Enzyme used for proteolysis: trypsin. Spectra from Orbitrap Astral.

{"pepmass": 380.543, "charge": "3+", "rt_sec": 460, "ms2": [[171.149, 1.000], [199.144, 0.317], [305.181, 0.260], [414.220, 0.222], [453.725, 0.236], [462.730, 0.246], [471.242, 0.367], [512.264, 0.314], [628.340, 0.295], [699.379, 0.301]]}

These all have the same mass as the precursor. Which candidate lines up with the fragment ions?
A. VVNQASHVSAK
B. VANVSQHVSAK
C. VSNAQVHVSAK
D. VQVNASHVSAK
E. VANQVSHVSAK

Best fit: A

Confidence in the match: very high, 99%
Peaks accounted for: a2 171.149 | b2 199.144 | y3 305.181 | y8²⁺ 414.220 | y9-NH3²⁺ 462.730 | y9²⁺ 471.242 | y10-NH3²⁺ 512.264 | y6 628.340 | y7 699.379